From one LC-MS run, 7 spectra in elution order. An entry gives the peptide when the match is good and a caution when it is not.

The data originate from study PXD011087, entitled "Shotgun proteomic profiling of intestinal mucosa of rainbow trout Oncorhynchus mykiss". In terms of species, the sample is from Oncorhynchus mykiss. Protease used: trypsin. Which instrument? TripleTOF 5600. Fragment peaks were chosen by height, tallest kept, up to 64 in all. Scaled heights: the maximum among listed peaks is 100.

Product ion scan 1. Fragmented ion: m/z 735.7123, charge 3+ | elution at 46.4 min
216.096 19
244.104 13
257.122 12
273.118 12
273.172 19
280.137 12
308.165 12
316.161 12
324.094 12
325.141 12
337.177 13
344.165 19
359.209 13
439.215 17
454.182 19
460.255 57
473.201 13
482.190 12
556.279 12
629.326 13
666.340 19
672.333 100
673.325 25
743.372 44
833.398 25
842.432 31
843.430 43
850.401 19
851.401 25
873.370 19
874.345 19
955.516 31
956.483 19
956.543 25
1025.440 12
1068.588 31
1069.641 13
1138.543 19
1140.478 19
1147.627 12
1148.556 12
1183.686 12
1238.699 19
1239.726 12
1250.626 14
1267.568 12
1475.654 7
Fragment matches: y3 = 359.21, y4 = 460.26, y6 = 672.33, y7 = 743.37, y8 = 842.43, y9 = 955.52, y10 = 1068.59, y12 = 1238.70, b3 = 216.10, b13 = 1250.63, internal GSQ = 273.12
Top hit: AGSQQAASEHGIIIVAPDTSPR
Certainty: 90%
Runners-up: none
Theoretical neutral mass: 2204.1186 Da

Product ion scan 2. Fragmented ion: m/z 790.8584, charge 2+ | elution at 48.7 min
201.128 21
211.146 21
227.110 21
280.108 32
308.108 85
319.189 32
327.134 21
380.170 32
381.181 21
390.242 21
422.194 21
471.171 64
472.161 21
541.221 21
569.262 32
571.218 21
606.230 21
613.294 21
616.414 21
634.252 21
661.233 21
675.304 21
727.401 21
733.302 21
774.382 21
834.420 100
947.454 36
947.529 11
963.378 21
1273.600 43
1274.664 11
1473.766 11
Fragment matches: y4 = 390.24, y12 = 1273.60, b2 = 308.11, b3 = 471.17, a2 = 280.11
Top hit: FC[Carbamidomethyl]YYIGGTNDAATK
Certainty: 60%
Runners-up: none

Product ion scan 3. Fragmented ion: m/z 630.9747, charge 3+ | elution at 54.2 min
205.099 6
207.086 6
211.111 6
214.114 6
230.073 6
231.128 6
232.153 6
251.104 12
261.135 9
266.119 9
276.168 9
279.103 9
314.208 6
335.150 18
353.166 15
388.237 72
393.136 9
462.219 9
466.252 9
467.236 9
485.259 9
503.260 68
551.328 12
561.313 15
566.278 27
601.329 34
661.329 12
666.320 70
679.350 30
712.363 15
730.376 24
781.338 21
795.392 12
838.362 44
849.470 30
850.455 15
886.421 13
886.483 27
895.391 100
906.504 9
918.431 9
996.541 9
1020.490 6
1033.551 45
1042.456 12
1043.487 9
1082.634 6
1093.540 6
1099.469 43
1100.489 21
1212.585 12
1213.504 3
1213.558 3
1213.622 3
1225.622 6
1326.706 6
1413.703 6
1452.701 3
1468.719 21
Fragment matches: y4 = 388.24, y5 = 503.26, y6 = 666.32, y7 = 781.34, y8 = 838.36, y9 = 895.39, y10 = 1042.46, y11 = 1099.47, y12 = 1212.59, b6 = 566.28, b7 = 679.35, b9 = 849.47, b10 = 996.54, b7-18 = 661.33, b12-17 = 1093.54, internal GF = 205.10, internal SII = 314.21
Top hit: NVAGHSIIGFGGDYDGVGR
Certainty: 99%
Runners-up: none
Theoretical neutral mass: 1889.9020 Da

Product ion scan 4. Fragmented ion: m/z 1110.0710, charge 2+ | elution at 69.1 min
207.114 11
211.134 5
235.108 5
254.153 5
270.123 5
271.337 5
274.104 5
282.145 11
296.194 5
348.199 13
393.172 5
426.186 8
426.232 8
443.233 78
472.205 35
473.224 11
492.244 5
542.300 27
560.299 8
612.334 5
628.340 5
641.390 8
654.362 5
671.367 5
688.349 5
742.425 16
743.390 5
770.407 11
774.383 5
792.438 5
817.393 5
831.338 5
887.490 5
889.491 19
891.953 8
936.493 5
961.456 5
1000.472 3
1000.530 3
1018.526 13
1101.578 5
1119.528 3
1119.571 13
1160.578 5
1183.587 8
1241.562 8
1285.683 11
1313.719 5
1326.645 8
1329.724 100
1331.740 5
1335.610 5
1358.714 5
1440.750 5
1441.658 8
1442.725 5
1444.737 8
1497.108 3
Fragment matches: y4 = 443.23, y5 = 542.30, y7 = 742.43, y8 = 889.49, y9 = 1018.53, y10 = 1119.57, y10^2 = 560.30, y12 = 1329.72, y13 = 1444.74, y18^2 = 936.49, y9-18 = 1000.53, y17-18^2 = 891.95, b12-18 = 1183.59, parent-17^2 = 1101.58, internal AY-28 = 207.11, internal AY = 235.11, internal TGD = 274.10, internal VVP = 296.19, internal PTTGD = 472.21
Top hit: IAYAPTTGDPITEFTVVPGNR
Certainty: 90%
Runners-up: none
Theoretical neutral mass: 2218.1270 Da

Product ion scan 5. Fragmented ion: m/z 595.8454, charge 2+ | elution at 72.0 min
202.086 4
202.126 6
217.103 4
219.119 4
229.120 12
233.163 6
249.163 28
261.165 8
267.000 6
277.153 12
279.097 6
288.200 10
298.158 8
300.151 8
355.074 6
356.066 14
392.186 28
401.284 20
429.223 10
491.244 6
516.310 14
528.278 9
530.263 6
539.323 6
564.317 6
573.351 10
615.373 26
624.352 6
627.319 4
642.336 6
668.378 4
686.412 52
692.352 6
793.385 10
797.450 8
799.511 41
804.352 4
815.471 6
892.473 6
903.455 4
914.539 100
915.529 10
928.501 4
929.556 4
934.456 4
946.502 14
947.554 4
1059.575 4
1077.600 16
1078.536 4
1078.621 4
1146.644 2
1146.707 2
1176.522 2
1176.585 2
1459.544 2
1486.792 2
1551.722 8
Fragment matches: y2 = 288.20, y3 = 401.28, y4 = 516.31, y5 = 615.37, y6 = 686.41, y7 = 799.51, y8 = 914.54, y9 = 1077.60, b2 = 277.15, b3 = 392.19, y9-18 = 1059.58, a2 = 249.16, internal YD = 279.10
Top hit: LYDLAVDLIR
Certainty: 99%
Runners-up: none
Theoretical neutral mass: 1189.6707 Da; Protein match: Glutamine--tRNA ligase (qars1, A0A060X623); Residues: 338-347

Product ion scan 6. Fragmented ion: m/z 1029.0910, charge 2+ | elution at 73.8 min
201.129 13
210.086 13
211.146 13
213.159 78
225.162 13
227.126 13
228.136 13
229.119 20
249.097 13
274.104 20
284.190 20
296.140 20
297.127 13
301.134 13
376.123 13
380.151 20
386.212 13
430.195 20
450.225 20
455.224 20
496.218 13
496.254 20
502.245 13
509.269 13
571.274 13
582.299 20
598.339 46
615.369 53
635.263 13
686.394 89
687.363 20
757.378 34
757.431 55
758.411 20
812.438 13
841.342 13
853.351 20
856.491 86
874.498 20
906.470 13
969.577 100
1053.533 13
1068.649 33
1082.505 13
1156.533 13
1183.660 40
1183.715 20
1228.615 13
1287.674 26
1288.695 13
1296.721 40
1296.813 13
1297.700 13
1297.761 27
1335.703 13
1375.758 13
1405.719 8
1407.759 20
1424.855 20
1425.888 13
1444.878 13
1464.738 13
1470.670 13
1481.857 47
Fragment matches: y6 = 686.39, y7 = 757.43, y8 = 856.49, y9 = 969.58, y10 = 1068.65, y11 = 1183.66, y14 = 1481.86, b2 = 213.16, b8 = 874.50, y13-17 = 1407.76
Top hit: VLIYSGQLDVIVAAPLTER
Certainty: 90%
Runners-up: none
Theoretical neutral mass: 2056.1568 Da; Protein match: Probable serine carboxypeptidase CPVL (cpvl, A0A8C7LQ91); Residues: 386-404

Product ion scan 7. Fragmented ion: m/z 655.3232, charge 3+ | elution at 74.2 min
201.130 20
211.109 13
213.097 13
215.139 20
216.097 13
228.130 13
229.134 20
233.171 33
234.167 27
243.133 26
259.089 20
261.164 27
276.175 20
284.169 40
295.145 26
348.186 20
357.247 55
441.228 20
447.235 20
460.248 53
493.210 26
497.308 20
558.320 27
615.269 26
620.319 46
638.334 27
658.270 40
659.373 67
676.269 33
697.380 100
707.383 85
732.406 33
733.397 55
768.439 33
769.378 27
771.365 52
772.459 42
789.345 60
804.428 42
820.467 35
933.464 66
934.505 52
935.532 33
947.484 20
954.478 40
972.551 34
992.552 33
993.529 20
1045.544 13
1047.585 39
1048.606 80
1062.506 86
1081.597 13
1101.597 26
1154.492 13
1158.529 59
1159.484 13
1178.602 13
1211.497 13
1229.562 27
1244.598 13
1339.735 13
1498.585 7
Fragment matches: y4 = 620.32, y5 = 733.40, y6 = 804.43, y7 = 933.46, y8 = 1062.51, b6 = 676.27, b6-18 = 658.27, b7-18 = 771.37
Top hit: ETKDSDIIEEAIYYFK
Certainty: 90%
Runners-up: none
Theoretical neutral mass: 1962.9462 Da